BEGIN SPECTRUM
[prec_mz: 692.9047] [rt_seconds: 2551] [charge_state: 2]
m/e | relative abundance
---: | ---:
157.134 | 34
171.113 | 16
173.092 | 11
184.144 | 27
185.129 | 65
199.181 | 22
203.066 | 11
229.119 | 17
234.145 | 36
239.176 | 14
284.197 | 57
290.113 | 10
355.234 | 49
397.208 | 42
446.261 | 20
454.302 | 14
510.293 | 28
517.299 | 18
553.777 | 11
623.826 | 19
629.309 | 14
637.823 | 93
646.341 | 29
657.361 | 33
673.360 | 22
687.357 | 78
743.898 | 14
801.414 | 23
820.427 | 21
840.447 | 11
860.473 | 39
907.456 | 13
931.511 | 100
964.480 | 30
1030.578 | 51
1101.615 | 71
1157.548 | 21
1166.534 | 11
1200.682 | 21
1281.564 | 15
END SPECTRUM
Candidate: ALVAVAK(+86.04)EAGLEK, 0.90
Modified residues: hydroxyisobutyrylation on K7
Calculated mass: 1383.7973 Da
Precursor mass error: -1.8 ppm
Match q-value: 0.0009
Precursor neutral mass: 1383.795 Da
Explained peaks: a2 at 157.134 | internal VA at 171.113 | b2 at 185.129 | b3 at 284.197 | b4 at 355.234 | y4 at 446.261 | b5 at 454.302 | y5 at 517.299 | y6-NH3 at 629.309 | y6 at 646.341 | y7 at 860.473 | y8 at 931.511 | y9 at 1030.578 | y10 at 1101.615 | y11 at 1200.682

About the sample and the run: Recorded for this sample: organism: Botrytis cinerea; strain: B05.10; material: mycelium; genotype: wild type; medium: YEPD; extract: anti-lactyllysine enriched tryptic peptides. Protease: trypsin. Note that the data were acquired on Q Exactive HF with HCD fragmentation.